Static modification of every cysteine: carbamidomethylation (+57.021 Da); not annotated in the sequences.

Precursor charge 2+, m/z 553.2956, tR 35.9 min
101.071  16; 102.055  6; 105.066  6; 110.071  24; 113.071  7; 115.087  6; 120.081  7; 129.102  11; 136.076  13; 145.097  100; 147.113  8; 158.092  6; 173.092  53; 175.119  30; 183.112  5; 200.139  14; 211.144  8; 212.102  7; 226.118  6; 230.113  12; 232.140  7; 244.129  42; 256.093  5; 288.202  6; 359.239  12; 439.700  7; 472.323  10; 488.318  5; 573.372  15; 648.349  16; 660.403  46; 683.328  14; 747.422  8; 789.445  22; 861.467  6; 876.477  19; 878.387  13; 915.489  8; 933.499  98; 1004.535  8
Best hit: TAGSESTLALR
Assignment confidence: 99%
Also possible: nothing close
Formula: C45H80N14O18
Calculated mass: 1104.5775 Da
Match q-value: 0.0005
Protein's organism: Homo sapiens
Specificity: one end was not made by the enzyme
Interpreted peaks: 175.12 is y_1 | 288.20 is y_2 | 359.24 is y_3 | 472.32 is y_4 | 573.37 is y_5 | 660.40 is y_6 | 789.45 is y_7 | 876.48 is y_8 | 933.50 is y_9 | 1004.54 is y_10 | 173.09 is b_2 | 230.11 is b_3 | 158.09 is y_1-NH3 | 915.49 is y_9-H2O | 212.10 is b_3-H2O | 145.10 is a_2 | 102.06 is E immonium

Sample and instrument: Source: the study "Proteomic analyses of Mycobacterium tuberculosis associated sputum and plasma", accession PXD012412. The study's record names Mycobacterium tuberculosis and Homo sapiens. Experimental condition: extract: FASP tryptic digest. The sample was digested using trypsin. The peptide ions were fragmented by HCD; the mass spectrometer was Q Exactive.